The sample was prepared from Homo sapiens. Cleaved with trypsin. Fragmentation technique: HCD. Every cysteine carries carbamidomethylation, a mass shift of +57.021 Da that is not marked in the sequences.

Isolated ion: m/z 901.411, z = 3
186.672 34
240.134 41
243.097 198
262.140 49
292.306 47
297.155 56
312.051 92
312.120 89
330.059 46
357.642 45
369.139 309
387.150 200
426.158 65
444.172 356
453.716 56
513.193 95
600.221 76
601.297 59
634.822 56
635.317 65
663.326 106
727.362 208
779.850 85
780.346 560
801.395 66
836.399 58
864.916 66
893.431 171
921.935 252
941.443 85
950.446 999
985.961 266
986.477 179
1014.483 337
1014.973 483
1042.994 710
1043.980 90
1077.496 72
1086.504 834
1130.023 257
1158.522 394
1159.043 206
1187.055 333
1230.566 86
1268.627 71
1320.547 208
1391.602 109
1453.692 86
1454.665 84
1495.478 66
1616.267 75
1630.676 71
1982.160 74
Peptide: (+42.01)-AESGGSSGGAGGGGAFGAGPGPERPNSTADK (confident)
Monoisotopic mass: 2701.1964 Da; Intensity explained: 70%; Bonds covered: 17 of 30; Residues the ladder does not order: A1-E2, A15-F16, G17-A18, P20-A29, D30-K31
Peak identities: y2 = 262.140, y12 = 1268.627, y12^2 = 634.822, y13^2 = 663.326, y15 = 1453.692, y15^2 = 727.362, y17^2 = 836.399, y18^2 = 864.916, y19^2 = 893.431, y20^2 = 921.935, y21^2 = 950.446, y22^2 = 985.961, y23^2 = 1014.483, y24^2 = 1042.994, y25^2 = 1086.504, y26^2 = 1130.023, y27^2 = 1158.522, y28^2 = 1187.055, y29^2 = 1230.566, b2 = 243.097, b4 = 387.150, b5 = 444.172, y21-H2O^2 = 941.443, y25-H2O^2 = 1077.496, b3-H2O = 312.120, b4-H2O = 369.139, b5-H2O = 426.158, b6-H2O = 513.193, b7-H2O = 600.221